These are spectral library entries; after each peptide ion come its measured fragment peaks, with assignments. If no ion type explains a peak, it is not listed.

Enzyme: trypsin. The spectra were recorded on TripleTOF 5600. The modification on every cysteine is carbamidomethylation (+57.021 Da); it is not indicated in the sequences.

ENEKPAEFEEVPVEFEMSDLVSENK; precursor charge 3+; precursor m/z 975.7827
120.083;4 immonium F,129.104;4 y1-H2O+,
261.154;10 y2+,298.140;7 int(PAE),
390.192;8 y3+,406.161;6 int(EFE),
473.238;4 int(PVEF),477.231;73 y4+,
576.291;12 y5+,602.273;20 b10++,
651.792;10 b11++,689.380;11 y6+,
780.354;7 b7-H2O+,804.412;15 y7+,
812.384;37 y14++,891.444;18 y8+,
1022.472;27 y9+,1074.479;7 b9+,
1151.537;22 y10+,1225.057;13 b21++,
1284.580;13 b11-H2O+,1285.542;4 b11-NH3+,
1298.591;19 y11+,1302.577;55 b11+,
1427.643;11 y12+,1623.774;37 y14+,
2925.329;100 precursor+
Confidence: 99%